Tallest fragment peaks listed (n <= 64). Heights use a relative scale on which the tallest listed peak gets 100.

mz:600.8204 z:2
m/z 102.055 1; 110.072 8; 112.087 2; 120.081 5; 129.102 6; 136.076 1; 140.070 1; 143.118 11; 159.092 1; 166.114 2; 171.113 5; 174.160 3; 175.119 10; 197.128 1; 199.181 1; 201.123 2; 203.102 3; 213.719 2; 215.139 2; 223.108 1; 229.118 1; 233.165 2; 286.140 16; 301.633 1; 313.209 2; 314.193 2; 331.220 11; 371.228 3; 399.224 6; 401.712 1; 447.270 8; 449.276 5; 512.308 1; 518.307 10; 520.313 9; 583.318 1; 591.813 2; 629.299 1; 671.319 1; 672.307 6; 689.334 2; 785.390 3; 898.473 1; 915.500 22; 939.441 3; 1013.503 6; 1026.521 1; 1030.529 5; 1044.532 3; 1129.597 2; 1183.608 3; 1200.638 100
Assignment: AVDLINEDRR
Probability: 0.99
Alternative assignments: none found
Modified residues: none
Monoisotopic mass: 1199.6258 Da
Bond coverage: 7 of 9
Order taken from the database: N6-D8
Peak identities:
1200.638  prec
915.500  y7
286.140  b3
331.220  y2
143.118  a2
175.119  y1
672.307  y5-NH3
1013.503  y8-NH3
399.224  b4
1030.529  y8
171.113  b2
785.390  y6-NH3
371.228  a4
689.334  y5
1129.597  y9
313.209  y2-H2O
112.087  immonium R-NH3
591.813  prec-H2O++
314.193  y2-NH3
512.308  b5
401.712  y6++
102.055  immonium E
898.473  y7-NH3
671.319  y5-H2O
1026.521  b9

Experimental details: Biological source: Xenopus laevis. Sample conditions: material: calvaria bone (frontoparietal); time: stage NF60 (metamorphic tadpole). The peptides come from proteins digested with trypsin. Data were collected on Q Exactive HF-X. Where isotope peaks gave a fragment's charge, it was converted to its singly charged m/z.